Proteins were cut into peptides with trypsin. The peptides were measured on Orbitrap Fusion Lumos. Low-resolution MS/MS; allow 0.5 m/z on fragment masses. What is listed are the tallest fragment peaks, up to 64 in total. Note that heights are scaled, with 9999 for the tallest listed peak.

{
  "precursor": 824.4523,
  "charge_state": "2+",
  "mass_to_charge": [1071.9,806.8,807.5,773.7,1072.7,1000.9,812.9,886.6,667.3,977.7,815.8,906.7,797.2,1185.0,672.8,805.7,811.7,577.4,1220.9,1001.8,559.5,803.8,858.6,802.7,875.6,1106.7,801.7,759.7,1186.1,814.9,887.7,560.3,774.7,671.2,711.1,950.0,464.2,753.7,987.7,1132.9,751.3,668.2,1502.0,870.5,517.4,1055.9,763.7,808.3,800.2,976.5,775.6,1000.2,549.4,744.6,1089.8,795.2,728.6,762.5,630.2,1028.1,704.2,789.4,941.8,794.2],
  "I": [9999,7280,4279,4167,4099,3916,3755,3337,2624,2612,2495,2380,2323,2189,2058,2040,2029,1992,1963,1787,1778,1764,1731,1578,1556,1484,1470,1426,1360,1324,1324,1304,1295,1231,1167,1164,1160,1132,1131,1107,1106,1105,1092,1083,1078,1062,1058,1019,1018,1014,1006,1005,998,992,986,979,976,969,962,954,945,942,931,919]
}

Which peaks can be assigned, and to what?
672.8 [y6] | 773.7 [y7] | 886.6 [y8] | 1000.9 [y9] | 1071.9 [y10] | 1185.0 [y11] | 751.3 [y14++] | 577.4 [b5] | 762.5 [b7] | 875.6 [b8] | 1089.8 [b10] | 1502.0 [b14] | 744.6 [b7-H2O] | 858.6 [b8-NH3] | 549.4 [a5] | 559.5 [y5 or b5-H2O] | 815.8 [p-H2O++] | 774.7 [y7 iso1] | 887.7 [y8 iso1] | 1001.8 [y9 iso1] | 1072.7 [y10 iso1] | 1186.1 [y11 iso1]

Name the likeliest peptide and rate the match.
FSNDIANLTLGELLK
Probability correct: 0.99

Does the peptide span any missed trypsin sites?
Zero missed sites.

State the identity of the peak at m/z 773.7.
The identity of the m/z 773.7 peak is y7: the last 7 residues (TLGELLK), charge 1+.

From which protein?
Phospholipase D (SELMODRAFT_153581, D8S963), residues 269 to 283; it is shared, with other genes numbering 1.

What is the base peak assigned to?
Peak at m/z 1071.9, assigned y10: the last 10 residues (ANLTLGELLK), charge 1+.